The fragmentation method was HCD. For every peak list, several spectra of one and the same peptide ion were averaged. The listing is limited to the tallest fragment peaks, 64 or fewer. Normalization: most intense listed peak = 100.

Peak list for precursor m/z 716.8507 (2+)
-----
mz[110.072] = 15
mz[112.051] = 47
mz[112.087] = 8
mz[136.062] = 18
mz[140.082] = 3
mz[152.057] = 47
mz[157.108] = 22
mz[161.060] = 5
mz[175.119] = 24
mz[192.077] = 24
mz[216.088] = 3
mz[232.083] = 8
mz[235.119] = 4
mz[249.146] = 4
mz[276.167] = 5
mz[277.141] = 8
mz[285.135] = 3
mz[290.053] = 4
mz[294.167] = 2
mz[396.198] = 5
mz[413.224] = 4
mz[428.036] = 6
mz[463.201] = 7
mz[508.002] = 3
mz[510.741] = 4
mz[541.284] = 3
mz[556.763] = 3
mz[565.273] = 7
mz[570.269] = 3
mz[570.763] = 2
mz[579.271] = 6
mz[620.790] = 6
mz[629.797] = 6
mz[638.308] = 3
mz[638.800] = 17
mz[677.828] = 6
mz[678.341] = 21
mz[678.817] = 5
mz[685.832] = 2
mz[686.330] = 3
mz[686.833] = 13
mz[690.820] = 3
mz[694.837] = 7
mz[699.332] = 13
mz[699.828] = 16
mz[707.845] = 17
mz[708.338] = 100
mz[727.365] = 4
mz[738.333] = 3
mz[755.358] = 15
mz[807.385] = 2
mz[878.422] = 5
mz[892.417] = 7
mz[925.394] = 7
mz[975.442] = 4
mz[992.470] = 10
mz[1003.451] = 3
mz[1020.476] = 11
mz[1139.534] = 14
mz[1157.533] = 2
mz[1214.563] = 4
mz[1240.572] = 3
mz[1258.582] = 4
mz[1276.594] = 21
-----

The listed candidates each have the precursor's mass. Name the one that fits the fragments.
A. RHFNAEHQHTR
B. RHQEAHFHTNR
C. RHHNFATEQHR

The answer is A, RHFNAEHQHTR. The matched b and y ions number 21 for A, 8 for B and 8 for C.

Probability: 99%
Explained peaks: 110.072 (immonium H), 112.087 (immonium R-NH3), 157.108 (y1-H2O), 175.119 (y1), 276.167 (y2), 277.141 (b2-NH3), 285.135 (internal HF), 294.167 (b2), 396.198 (y3-NH3), 413.224 (y3), 510.741 (b8(2+)), 541.284 (y4), 570.269 (y9(2+)), 570.763 (b9-NH3(2+)), 579.271 (b9(2+)), 620.790 (b10-H2O(2+)), 629.797 (b10(2+)), 638.800 (y10(2+)), 678.341 (y5), 707.845 (precursor-H2O(2+)), 708.338 (precursor-NH3(2+)), 727.365 (a6), 738.333 (b6-NH3), 755.358 (b6), 807.385 (y6), 878.422 (y7), 892.417 (b7), 975.442 (y8-NH3), 992.470 (y8), 1003.451 (b8-NH3), 1020.476 (b8), 1139.534 (y9), 1157.533 (b9), 1240.572 (b10-H2O), 1258.582 (b10), 1276.594 (y10)